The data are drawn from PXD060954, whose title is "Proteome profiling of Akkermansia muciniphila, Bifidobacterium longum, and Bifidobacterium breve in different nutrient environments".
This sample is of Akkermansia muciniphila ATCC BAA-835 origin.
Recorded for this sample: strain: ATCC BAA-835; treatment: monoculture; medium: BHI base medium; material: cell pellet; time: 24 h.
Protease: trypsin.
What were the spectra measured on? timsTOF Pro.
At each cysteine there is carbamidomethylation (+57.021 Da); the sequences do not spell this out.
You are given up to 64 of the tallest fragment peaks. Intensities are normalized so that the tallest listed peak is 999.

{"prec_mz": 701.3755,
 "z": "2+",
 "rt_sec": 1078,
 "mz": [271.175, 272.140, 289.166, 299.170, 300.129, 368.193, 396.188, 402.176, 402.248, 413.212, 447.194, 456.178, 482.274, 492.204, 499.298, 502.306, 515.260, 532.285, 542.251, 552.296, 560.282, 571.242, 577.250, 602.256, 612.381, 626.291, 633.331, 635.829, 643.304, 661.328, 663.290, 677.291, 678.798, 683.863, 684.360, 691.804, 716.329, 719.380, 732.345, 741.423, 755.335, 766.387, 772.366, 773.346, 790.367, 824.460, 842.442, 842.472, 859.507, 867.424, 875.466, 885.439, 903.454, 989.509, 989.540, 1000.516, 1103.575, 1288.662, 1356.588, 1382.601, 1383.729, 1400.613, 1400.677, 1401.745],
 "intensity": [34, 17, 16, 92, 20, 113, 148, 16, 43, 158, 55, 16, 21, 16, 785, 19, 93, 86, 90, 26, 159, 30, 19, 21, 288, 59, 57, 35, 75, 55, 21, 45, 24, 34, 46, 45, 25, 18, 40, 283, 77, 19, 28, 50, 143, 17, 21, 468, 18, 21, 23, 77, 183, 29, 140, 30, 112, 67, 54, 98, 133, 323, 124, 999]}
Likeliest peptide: LGGANFTEIPINR
Match confidence: secure, 99%
Molecular formula: C62H100N18O19; Precursor mass error: -3.4 ppm; Backbone bonds with an ion: 9 of 12; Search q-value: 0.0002; Protein's organism: Akkermansia muciniphila; Order not fixed by the main ion series: G2-A4, N12-R13
Fragment assignments:
- a(4), 271.175
- y(2), 289.166
- b(4), 299.170
- int. GGAN, 300.129
- b(5)-NH3, 396.188
- y(3), 402.248
- b(5), 413.212
- y(4)-NH3, 482.274
- int. NFTE, 492.204
- y(4), 499.298
- a(6), 532.285
- y(9)^2, 552.296
- b(6), 560.282
- y(5), 612.381
- a(7), 633.331
- y(12)-H2O^2, 635.829
- b(7), 661.328
- y(6), 741.423
- b(8)-H2O, 772.366
- b(8)-NH3, 773.346
- b(8), 790.367
- y(7)-H2O, 824.460
- y(7), 842.472
- a(9), 875.466
- b(9)-H2O, 885.439
- b(9), 903.454
- y(8), 989.540
- b(10), 1000.516
- y(9), 1103.575
- y(12), 1288.662
- precursor, 1401.745